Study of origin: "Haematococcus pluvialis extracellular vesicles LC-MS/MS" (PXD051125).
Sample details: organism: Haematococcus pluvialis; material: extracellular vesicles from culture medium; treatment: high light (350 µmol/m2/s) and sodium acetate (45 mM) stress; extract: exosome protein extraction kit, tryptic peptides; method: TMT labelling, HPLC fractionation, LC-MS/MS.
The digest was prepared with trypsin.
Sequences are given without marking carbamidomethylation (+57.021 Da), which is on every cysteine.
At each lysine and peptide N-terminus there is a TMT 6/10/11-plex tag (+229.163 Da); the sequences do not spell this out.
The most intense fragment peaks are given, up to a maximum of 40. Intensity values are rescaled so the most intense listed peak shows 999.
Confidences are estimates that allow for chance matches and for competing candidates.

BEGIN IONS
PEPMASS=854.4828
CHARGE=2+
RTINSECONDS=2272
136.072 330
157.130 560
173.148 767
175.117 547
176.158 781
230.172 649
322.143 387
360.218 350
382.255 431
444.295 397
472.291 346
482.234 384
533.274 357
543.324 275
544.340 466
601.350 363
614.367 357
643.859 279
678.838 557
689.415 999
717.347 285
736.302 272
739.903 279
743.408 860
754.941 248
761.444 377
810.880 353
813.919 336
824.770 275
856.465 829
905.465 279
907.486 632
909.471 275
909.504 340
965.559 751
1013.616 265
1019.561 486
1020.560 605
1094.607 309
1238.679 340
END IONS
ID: ELAAEYIANQK (99%)
Bonds covered: 5 of 10 | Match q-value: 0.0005 | From protein: Component of cytosolic 80S ribosome and 60S large subunit (HaLaN_23505, A0A699ZU95) | Location: 179-189 | Stretches of unproven order: E1-L2, Y6-I7, A8-K11
Assigned peaks: 689.415 (y4), 965.559 (y6), 1094.607 (y7), 472.291 (b2), 543.324 (b3), 614.367 (b4), 743.408 (b5), 1019.561 (b7), 601.350 (y3-NH3), 444.295 (a2), 1020.560 (b7 iso1)